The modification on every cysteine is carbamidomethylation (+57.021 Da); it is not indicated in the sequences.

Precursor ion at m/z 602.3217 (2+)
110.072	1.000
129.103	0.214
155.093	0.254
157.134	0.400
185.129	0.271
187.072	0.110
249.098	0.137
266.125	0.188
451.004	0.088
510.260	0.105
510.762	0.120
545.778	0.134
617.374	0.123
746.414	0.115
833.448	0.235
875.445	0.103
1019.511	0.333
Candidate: LAGESESNLRK
Confidence: confident, 99%
Next best: none found
PTMs: none; Formula: C49H86N16O19; Theoretical neutral mass: 1202.6255 Da; Matched intensity: 55%; Bond coverage: 5 of 10; Source protein: Transitional endoplasmic reticulum ATPase (VCP, A0A3Q2HWP9); Location: 278-288; Protein's organism: Equus caballus; Precursor neutral mass: 1202.629 Da
Ion assignments: y(1)-H2O at 129.103, a(2) at 157.134, b(2) at 185.129, int GE at 187.072, y(9) 2+ at 510.260, y(9) 2+ isotope at 510.762, y(10) 2+ at 545.778, y(5) at 617.374, y(6) at 746.414, y(7) at 833.448, y(9) at 1019.511

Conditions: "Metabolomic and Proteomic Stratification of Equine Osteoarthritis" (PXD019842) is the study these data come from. The sample was taken from Equus caballus. Sample details: material: synovial fluid; extract: ProteoMiner depleted. Digest: trypsin. The spectra were recorded on Q Exactive.